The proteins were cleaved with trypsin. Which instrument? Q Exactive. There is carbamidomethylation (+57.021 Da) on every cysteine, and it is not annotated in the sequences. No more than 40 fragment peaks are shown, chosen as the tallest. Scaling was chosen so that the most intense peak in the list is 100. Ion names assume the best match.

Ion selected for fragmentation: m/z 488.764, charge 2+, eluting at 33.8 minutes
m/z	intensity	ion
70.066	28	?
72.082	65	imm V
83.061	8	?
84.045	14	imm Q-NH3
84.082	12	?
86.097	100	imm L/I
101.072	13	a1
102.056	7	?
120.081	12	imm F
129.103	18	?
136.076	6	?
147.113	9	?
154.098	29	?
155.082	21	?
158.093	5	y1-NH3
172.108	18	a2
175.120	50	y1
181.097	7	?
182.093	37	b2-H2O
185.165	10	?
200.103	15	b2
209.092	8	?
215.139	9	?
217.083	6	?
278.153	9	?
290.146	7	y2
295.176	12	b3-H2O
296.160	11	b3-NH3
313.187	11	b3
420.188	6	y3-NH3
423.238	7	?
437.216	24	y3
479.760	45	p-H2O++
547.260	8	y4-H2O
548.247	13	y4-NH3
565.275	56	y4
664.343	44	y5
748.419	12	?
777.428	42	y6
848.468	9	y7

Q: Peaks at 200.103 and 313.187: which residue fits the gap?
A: The interval measures 113.084 and matches leucine or isoleucine (L/I), residue mass 113.084.

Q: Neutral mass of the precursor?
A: 975.513 Da, found by subtracting 1.00728 from the m/z and multiplying the difference by 2.

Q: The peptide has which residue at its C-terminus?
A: The residue is arginine (R).

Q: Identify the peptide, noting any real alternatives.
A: QALVQFDR - confident, 99%

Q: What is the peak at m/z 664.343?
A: The ion observed at m/z 664.343 is y5. It represents the last 5 residues (VQFDR), charge 1+.